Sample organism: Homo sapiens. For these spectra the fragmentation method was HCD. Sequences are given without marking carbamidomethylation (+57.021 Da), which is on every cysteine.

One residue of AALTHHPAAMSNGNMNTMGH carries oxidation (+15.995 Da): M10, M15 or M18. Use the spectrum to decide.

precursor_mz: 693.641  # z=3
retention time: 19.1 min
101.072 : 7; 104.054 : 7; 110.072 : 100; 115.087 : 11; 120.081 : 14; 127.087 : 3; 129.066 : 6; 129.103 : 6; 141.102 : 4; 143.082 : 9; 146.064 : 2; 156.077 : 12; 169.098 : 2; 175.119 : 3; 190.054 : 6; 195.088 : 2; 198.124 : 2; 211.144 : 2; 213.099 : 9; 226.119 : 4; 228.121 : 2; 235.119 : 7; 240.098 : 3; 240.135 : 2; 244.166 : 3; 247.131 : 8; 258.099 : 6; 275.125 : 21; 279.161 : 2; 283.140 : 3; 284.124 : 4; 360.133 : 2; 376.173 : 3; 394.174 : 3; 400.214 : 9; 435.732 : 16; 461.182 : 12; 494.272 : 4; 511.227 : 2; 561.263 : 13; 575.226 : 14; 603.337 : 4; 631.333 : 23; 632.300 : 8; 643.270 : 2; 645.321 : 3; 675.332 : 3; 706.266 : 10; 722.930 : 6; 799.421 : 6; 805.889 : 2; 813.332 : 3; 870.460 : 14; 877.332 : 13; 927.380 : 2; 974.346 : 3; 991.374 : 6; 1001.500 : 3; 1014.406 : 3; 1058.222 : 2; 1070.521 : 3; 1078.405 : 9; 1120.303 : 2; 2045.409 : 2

ion(s): y3 at 360.133, y4 at 461.182 and y5 at 575.226 | fits: M18 | does not fit: M15. Take y4 at 461.182, y5 at 575.226 and y8 at 877.332: this evidence fits M18 and not M10. With the modification at M18, the peptide reads AALTHHPAAMSNGNMNTM(+15.99)GH.

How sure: 0.99
Identified fragments: 104.054 [immonium M]; 110.072 [immonium H]; 115.087 [a2]; 141.102 [int PA-CO]; 143.082 [b2]; 156.077 [y1]; 169.098 [int PA]; 195.088 [y2-H2O]; 213.099 [y2]; 235.119 [int HP]; 240.135 [int PAA]; 247.131 [int HH-CO]; 275.125 [int HH]; 360.133 [y3]; 376.173 [int THH]; 400.214 [b8++]; 435.732 [b9++]; 461.182 [y4]; 494.272 [b5]; 511.227 [y5-CH4SO]; 575.226 [y5]; 603.337 [a6]; 631.333 [b6]; 706.266 [y6]; 799.421 [b8]; 813.332 [y8-CH4SO]; 870.460 [b9]; 877.332 [y8]; 927.380 [y9-CH4SO]; 974.346 [y9-NH3]; 991.374 [y9]; 1001.500 [b10]; 1014.406 [y10-CH4SO]; 1070.521 [b11-H2O]; 1078.405 [y10]